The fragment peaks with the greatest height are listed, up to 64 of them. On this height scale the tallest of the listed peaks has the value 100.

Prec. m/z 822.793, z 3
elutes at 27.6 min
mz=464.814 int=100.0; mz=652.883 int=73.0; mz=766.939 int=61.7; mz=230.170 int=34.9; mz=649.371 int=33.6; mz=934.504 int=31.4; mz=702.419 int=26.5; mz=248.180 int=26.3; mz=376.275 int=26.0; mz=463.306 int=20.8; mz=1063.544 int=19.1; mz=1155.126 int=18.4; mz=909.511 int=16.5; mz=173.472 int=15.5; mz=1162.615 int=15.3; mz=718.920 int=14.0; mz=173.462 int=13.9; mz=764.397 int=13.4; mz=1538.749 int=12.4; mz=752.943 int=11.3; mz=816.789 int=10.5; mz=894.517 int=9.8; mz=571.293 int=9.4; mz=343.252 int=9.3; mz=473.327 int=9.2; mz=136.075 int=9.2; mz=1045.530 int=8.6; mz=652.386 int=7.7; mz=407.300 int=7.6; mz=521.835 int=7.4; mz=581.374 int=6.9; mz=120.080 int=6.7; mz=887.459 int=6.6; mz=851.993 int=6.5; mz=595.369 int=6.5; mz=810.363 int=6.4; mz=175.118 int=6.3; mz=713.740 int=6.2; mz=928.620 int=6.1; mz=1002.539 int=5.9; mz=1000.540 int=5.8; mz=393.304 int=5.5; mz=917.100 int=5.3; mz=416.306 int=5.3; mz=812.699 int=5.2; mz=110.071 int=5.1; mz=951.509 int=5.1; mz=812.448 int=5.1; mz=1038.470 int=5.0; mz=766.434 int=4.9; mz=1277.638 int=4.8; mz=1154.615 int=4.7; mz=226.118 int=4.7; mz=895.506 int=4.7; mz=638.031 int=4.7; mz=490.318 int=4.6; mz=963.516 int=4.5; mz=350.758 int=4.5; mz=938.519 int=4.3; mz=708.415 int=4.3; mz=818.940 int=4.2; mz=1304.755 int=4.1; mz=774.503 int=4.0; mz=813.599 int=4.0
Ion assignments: 376.28 (y1), 463.31 (y2), 649.37 (y4), 764.40 (y5), 934.50 (y7), 1063.54 (y8), 1162.62 (y9), 1277.64 (y10), 1538.75 (y12), 343.25 (b1), 350.76 (b2^2+), 813.60 (b3), 407.30 (b3^2+), 928.62 (b4), 464.81 (b4^2+), 521.84 (b5^2+), 595.37 (b6^2+), 1304.76 (b7), 652.88 (b7^2+), 702.42 (b8^2+), 766.94 (b9^2+), 851.99 (b11^2+), 909.51 (b12^2+), 1002.54 (b14^2+), 1045.53 (y8-H2O), 816.79 (precursor-H2O^3+), 120.08 (F immonium), 230.17 (intact tag)
First choice: [TMT6plex]-IK[TMT6plex]LN[Deamidated]NFDVELGDGESK[TMT6plex] [confident]
Molecular formula: C101[13C]12H183N22[15N]3O35
Calculated mass: 2465.3622 Da
Share of listed intensity explained: 68%
Cleavages seen: 13 of 15
Protein's organism: Chaetomium thermophilum
Residues whose order the peaks leave open: L10-G11, G13-E14

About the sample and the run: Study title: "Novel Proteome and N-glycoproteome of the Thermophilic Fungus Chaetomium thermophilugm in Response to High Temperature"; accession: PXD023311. organism=Thermochaetoides thermophila. The sample: strain: CGMCC 3.17990; material: mycelium; medium: CCM medium; time: 3 days growth; temperature: 30, 50 and 55 °C mixed in one TMT set; fraction: 13. For digestion, trypsin was used. The fragmentation method was HCD, and the measurements were made on Q Exactive Plus.